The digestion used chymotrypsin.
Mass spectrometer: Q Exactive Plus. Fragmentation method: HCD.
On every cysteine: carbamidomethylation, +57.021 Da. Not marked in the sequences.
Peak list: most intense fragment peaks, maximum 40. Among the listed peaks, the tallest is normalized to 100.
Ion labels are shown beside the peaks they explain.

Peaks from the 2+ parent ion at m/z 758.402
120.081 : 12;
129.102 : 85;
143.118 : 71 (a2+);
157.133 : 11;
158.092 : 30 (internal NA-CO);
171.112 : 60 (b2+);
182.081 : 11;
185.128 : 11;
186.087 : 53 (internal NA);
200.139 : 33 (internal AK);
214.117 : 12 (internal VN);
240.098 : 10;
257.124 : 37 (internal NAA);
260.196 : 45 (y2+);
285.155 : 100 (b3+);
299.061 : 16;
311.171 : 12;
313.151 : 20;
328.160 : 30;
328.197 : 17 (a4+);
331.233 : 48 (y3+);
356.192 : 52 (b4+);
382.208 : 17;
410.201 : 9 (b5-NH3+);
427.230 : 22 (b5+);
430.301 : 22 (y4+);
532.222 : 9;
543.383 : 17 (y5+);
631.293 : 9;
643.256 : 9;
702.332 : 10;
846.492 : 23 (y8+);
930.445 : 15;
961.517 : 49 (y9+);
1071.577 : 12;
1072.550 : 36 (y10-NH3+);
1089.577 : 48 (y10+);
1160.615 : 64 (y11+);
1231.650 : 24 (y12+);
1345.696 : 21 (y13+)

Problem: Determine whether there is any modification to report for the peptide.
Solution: Nope.

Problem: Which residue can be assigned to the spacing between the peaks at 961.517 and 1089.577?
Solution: The separation is 128.060, consistent with glutamine (Q) at residue mass 128.059.

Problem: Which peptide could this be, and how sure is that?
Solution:
* AVNAAQDSTDLVAKL - 0.99

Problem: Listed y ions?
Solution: y2, y3, y4, y5, y8, y9, y10, y11, y12 and y13.